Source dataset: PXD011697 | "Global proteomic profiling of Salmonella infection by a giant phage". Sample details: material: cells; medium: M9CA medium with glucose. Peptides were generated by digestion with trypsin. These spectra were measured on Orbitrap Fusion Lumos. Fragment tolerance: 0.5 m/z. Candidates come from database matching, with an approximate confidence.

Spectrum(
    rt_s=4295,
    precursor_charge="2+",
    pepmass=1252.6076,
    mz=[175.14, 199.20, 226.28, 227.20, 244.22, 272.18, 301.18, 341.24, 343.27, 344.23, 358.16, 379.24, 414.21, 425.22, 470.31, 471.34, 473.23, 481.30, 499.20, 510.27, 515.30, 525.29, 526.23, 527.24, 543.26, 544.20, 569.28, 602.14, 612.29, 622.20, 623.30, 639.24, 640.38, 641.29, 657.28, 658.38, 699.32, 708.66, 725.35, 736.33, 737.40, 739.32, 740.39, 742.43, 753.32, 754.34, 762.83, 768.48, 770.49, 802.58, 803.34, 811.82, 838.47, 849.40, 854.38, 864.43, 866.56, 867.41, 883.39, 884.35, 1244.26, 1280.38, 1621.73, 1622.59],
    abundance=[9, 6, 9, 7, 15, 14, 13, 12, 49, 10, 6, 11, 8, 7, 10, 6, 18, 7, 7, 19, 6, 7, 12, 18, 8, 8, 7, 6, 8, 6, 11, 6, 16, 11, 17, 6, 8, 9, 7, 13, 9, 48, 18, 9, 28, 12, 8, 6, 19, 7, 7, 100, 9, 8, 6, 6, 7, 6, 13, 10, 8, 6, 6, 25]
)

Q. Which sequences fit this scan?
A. LLNENDALPPLANFQDHSGDAPR [0.99]

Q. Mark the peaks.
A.
175.14 y1
199.20 a2
227.20 b2
272.18 y2
341.24 b3
343.27 y3
470.31 b4
515.30 y5
622.20 y11^2+
699.32 b6
739.32 y7
740.39 y7 13C
742.43 a7
753.32 b7-NH3
754.34 b7-NH3 13C
762.83 y14^2+
770.49 b7
802.58 y15-H2O^2+
811.82 y15^2+
854.38 y8
866.56 b8-NH3
883.39 b8
1621.73 y15

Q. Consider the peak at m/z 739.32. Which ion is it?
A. The signal at m/z 739.32 corresponds to y7, namely the last 7 residues (HSGDAPR), charge 1+.